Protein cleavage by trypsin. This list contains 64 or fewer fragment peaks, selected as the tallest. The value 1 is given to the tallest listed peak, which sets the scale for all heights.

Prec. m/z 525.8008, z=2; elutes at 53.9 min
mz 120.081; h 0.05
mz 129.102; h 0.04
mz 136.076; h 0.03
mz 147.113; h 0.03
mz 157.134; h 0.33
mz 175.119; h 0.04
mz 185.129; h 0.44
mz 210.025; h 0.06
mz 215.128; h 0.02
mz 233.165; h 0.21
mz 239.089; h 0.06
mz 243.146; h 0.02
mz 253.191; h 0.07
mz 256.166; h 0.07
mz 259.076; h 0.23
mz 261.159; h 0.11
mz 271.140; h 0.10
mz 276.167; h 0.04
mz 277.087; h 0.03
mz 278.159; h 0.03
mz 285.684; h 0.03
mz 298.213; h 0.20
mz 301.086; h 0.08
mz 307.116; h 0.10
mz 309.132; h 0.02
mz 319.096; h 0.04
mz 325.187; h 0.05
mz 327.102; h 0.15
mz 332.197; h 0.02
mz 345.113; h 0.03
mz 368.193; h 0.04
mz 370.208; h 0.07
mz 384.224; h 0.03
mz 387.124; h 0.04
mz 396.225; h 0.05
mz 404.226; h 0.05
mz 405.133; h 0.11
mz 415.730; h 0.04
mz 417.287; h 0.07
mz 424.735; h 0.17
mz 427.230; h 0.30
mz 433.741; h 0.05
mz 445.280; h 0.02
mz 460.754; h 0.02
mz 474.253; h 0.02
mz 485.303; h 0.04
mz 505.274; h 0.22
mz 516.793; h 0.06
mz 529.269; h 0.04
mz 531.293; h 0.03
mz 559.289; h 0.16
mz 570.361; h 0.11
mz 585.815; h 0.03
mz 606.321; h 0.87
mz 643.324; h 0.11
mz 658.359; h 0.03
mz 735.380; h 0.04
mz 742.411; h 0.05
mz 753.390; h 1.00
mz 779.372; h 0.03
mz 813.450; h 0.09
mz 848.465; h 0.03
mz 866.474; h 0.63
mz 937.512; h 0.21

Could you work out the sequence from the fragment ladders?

With a charge of 2+, the precursor at m/z 525.8008 amounts to 1049.587 Da as a neutral molecule.

Reading from the C-terminal end, the y series starts at water plus a proton (19.018):
y1 175.119: +156.101 = R
y2 276.167: +101.048 = T
y3 404.226: +128.059 = Q
y4 505.274: +101.048 = T
y5 606.321: +101.047 = T
y6 753.390: +147.069 = F
y7 866.474: +113.084 = L/I
y8 937.512: +71.038 = A
From the final y ion to the whole peptide (MH+): 113.08 = L/I

The b-ion series, read from the N-terminus, with a start of 1.007 (one proton):
b2 185.129: +184.122 = maybe A + L/I; order not shown
b3 298.213: +113.084 = L/I
b4 445.280: +147.067 = F

Match = LALFTTQTR, mass (calc.) = 1049.587 Da. The mass differences alone cannot distinguish L from I.

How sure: almost certain
Interpreted peaks:
120.081 imm(F)
157.134 a2
175.119 y1
185.129 b2
233.165 int. LF-CO
261.159 int. LF
276.167 y2
298.213 b3
332.197 int. ALF
368.193 y6-H2O++
404.226 y3
417.287 a4
424.735 y7-H2O++
433.741 y7++
445.280 b4
505.274 y4
516.793 prec-H2O++
606.321 y5
735.380 y6-H2O
753.390 y6
848.465 y7-H2O
866.474 y7
937.512 y8